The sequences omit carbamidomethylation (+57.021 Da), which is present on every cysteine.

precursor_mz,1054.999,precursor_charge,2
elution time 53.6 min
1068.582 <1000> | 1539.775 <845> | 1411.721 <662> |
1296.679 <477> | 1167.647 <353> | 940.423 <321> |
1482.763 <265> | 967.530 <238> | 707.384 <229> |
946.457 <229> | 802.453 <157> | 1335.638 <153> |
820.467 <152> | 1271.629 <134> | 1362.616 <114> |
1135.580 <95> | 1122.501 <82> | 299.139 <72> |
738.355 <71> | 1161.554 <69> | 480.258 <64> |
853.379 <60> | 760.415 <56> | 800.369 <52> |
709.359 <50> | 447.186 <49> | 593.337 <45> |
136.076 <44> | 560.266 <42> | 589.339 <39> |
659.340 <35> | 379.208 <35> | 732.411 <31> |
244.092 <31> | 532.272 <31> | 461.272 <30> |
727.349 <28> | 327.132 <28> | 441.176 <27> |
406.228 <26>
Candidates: {"YYNEGADEVTFLNITGFR": "99%"}
Formula: C96H137N23O31
Calculated mass: 2107.9851 Da
Share of listed intensity explained: 73%
Cleavages seen: 14 of 17
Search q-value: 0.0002
Source protein: Imidazole glycerol phosphate synthase hisHF (PPAR00522_LOCUS16268, A0A7S0V8H8)
Position in protein: 315-332
Observed mass: 2107.983 Da
Peak labels: 379.208: y3 +GFR, 480.258: y4 +T, 593.337: y5 +I, 707.384: y6 +N, 820.467: y7 +L, 967.530: y8 +F, 1068.582: y9 +T, 1167.647: y10 +V, 1296.679: y11 +E, 1411.721: y12 +D, 1482.763: y13 +A, 1539.775: y14 +G, 327.132: b2 +YY, 441.176: b3 +N, 802.453: y7-H2O, 299.139: a2, 244.092: NE internal, 461.272: VTFL internal, 136.076: imm. Y

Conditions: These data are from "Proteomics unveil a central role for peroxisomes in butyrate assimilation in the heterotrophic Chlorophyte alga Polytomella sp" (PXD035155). This one is from Polytomella sp. SAG 198.80. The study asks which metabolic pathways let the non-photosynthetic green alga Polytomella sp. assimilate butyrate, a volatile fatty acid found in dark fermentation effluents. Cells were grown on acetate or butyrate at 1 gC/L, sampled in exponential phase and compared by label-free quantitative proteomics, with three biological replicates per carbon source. Experimental condition: strain: SAG 198.80; material: cells; medium: HAP medium with acetate (1 gC/L); time: exponential growth phase. The protease here was trypsin. Data were collected on Q Exactive HF.